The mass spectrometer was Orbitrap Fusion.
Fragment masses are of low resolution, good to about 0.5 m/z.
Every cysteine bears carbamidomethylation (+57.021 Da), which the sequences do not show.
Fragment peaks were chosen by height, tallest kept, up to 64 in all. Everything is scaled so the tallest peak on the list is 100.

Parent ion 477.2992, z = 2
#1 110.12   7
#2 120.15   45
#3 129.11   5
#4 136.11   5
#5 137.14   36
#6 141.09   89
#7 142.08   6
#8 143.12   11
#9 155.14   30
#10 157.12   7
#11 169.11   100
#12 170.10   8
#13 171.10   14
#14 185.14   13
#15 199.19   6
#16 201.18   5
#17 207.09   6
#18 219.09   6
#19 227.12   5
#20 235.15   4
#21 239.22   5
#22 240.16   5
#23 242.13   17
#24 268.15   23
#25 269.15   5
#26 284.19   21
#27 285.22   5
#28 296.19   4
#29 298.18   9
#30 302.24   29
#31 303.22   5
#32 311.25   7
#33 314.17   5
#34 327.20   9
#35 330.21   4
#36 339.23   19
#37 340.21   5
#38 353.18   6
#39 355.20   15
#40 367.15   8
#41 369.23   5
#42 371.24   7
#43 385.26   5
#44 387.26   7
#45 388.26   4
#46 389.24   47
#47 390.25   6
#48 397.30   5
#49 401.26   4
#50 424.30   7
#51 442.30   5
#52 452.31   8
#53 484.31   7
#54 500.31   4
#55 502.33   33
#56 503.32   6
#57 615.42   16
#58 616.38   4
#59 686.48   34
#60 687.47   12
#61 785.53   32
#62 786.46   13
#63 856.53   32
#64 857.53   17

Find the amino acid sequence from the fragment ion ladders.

Precursor record: m/z 477.2992 | charge 2+ | neutral mass 952.584 Da.

y series, C-terminal end first, starting from the mass of water plus a proton (19.018):
y? 155.14: +136.12 = a gap of unknown composition
y? 302.24: +147.10 = F
y? 389.24: +87.00 = S
y? 502.33: +113.09 = L/I
y? 615.42: +113.09 = L/I
y? 686.48: +71.06 = A
y? 785.53: +99.05 = V
y? 856.53: +71.00 = A
Gap from the last y ion to MH+: 97.06 = P

From a start of one proton (1.007), the b ions read from the N-terminal end:
b2 169.11: +168.10 = perhaps A + P (order unknown)
b3 268.15: +99.04 = V
b4 339.23: +71.08 = A
b5 452.31: +113.08 = L/I

From these steps alone: PAVALLSF{136.12}. Each L may be isoleucine.

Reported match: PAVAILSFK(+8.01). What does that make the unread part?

Gap 136.12 -> K(+8.01) (136.109)
Peptide mass: 952.584 Da (calculated).

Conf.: very high
Ion assignments: imm F 120.15, y1-H2O 137.14, a2 141.09, y1 155.14, b2 169.11, a3 240.16, b3 268.15, y2-H2O 284.19, y2 302.24, a4 311.25, b4 339.23, y3-H2O 371.24, y3 389.24, y3 M+1 390.25, a5 424.30, b5 452.31, y4-H2O 484.31, y4 502.33, y4 M+1 503.32, y5 615.42, y5 M+1 616.38, y6 686.48, y6 M+1 687.47, y7 785.53, y7 M+1 786.46, y8 856.53, y8 M+1 857.53